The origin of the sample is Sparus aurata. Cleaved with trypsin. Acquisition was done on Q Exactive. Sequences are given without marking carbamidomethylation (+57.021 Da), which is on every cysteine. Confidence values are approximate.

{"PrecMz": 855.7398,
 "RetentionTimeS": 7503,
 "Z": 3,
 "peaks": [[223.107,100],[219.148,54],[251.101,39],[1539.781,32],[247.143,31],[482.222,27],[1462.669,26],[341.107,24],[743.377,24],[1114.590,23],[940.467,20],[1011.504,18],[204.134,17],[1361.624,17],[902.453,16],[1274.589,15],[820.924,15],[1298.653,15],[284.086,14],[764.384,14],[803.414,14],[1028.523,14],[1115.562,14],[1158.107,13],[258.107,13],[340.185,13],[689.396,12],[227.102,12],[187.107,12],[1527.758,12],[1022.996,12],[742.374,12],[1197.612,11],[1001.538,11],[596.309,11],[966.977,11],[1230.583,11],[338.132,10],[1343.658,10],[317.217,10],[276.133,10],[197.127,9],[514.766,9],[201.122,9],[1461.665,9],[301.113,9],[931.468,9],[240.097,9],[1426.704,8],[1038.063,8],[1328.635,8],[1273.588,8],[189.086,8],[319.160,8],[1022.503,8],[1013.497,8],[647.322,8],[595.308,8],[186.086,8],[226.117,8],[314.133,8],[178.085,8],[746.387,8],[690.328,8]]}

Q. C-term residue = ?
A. Residue: lysine (K).

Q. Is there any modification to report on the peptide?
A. No reportable modification.

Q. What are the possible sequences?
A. GNEGFQEYLTQTSVAHLEEDAVK (99%)

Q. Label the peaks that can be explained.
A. 317.22: y3, 690.33: y6, 803.41: y7, 940.47: y8, 1011.50: y9, 1197.61: y11, 1298.65: y12, 1426.70: y13, 1527.76: y14, 764.38: y14²⁺, 820.92: y15²⁺, 902.45: y16²⁺, 966.98: y17²⁺, 301.11: b3, 1022.50: y18-NH3²⁺, 284.09: b3-NH3, 341.11: b4-NH3, 1023.00: y18-NH3²⁺ M+1

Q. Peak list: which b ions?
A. b3.

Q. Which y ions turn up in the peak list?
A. y3, y6, y7, y8, y9, y11, y12, y13, y14, y15, y16 and y17.